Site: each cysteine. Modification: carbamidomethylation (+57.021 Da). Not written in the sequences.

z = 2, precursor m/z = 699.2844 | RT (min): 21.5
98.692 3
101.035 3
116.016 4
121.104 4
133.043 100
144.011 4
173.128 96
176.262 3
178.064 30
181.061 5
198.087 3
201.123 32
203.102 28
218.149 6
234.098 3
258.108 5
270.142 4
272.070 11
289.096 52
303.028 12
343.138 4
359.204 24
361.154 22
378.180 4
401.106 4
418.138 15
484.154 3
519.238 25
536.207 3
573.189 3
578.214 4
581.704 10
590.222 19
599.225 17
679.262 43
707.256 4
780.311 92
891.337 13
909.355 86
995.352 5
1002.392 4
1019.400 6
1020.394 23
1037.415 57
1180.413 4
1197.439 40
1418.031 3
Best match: SLCQETCCRPS - 99%
PTMs: only the fixed ones
Elemental formula: C52H88N18O21S3
Theoretical neutral mass: 1396.5534 Da
Error: +0.6 ppm
Intensity explained: 85%
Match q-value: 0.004
Observed mass: 1396.554 Da
Fragment annotation: imm(C(cam)) at 133.043; a2 at 173.128; y6 at 780.311; y7 at 909.355; y8 at 1037.415; int CQ at 289.096; y5 at 679.262; y9 at 1197.439; b2 at 201.123; y2 at 203.102; y4 at 519.238; y3 at 359.204; y8-NH3 at 1020.394; b3 at 361.154; y9-H2O++ at 590.222; y9++ at 599.225; int CQE at 418.138; y7-H2O at 891.337; y8-H2O at 1019.400; int QE at 258.108; int TCCR at 578.214; b3-H2O at 343.138; y9-NH3 at 1180.413

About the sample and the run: One composite topsoil sample per location was analysed. Experimental condition: organism: soil microbial community; material: topsoil (0-10 cm, composite); extract: SDS boiling extraction, in-gel tryptic digest. Digested with trypsin. The instrument was Q Exactive, and the fragmentation method was HCD.